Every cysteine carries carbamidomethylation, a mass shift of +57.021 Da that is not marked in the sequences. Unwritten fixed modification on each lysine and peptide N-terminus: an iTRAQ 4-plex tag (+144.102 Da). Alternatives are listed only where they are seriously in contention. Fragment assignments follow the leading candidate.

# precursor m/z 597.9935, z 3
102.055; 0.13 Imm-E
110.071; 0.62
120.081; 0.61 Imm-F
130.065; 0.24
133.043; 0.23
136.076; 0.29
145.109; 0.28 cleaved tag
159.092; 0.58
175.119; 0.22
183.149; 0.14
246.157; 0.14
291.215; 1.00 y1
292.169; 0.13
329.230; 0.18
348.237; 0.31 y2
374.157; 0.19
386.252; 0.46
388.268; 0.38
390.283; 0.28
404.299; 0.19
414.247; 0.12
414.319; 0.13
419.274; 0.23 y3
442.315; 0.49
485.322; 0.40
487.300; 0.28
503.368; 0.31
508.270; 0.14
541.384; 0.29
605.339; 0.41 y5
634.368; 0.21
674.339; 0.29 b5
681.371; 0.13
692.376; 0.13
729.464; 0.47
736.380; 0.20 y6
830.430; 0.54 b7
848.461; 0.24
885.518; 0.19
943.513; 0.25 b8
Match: NPFGNVGLLMGEAGK
Confidence: 99%
Formula: C74[13C]6H130N20[15N]2O22S
Share of listed intensity explained: 35%
Bond coverage: 8 of 14
Protein match: Very long-chain specific acyl-CoA dehydrogenase, mitochondrial (Acadvl, P50544)
Residues: 494-508
Taxon: Mus musculus
Observed mass: 1790.959 Da
Residues the ladder does not order: N1-N5, V6-G7, G11-E12

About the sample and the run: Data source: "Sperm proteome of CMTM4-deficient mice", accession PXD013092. The biological source of the sample is Mus musculus. Sample conditions: material: sperm; itraq mix: Cmtm4 knockout and wild type. Protease: trypsin. The spectra were recorded on Q Exactive.